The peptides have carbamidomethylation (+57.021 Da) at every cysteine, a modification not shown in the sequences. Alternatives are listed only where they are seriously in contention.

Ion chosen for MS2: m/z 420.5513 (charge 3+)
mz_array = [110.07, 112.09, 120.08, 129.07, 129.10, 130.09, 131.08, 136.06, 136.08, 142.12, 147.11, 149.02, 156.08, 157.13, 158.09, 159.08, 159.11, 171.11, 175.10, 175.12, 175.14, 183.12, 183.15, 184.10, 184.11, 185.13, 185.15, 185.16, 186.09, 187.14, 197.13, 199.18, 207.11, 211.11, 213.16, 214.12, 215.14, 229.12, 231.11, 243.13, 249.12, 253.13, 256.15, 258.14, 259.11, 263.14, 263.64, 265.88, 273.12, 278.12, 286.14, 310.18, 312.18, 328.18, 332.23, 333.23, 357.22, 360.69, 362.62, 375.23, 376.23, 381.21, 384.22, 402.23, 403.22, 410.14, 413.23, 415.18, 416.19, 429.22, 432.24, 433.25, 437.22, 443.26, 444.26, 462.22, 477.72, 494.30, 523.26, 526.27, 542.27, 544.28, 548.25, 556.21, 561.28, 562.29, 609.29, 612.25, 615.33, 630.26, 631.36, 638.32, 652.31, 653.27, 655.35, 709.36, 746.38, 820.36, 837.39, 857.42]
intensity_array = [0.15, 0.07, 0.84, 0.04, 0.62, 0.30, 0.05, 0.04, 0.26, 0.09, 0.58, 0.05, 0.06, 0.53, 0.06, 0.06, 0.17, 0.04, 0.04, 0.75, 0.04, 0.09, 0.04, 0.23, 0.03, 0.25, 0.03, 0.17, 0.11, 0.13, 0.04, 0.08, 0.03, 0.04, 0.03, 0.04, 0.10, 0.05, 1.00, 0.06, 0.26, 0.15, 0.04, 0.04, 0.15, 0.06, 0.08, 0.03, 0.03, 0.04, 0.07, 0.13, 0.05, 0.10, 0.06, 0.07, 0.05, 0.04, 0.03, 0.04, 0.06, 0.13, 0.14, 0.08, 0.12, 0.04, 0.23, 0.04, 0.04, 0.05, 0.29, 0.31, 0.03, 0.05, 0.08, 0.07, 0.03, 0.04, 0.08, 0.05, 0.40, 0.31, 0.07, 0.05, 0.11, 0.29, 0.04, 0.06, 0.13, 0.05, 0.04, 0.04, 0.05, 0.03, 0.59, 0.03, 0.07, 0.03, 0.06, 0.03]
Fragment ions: 147.11 is y1, 310.18 is y2, 381.21 is y3, 494.30 is y4, 631.36 is y5, 746.38 is y6, 523.26 is y9^2, 215.14 is b2, 129.10 is y1-H2O, 130.09 is y1-NH3, 857.42 is y7-NH3, 429.22 is y7-NH3^2, 197.13 is b2-H2O, 187.14 is a2, 110.07 is H immonium, 136.08 is Y immonium
Peptide call: ITGNQDHIAYK
Match confidence: 99%
Modified residues: none | Monoisotopic mass: 1258.6306 Da | Error: +1.2 ppm | Share of listed intensity explained: 21% | Cleavages seen: 7 of 10 | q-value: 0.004 | Neutral mass: 1258.632 Da | Residues the ladder does not order: I1-T2, G3-Q5

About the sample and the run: Cleavage enzyme: trypsin. MS/MS on Q Exactive, fragmentation by HCD.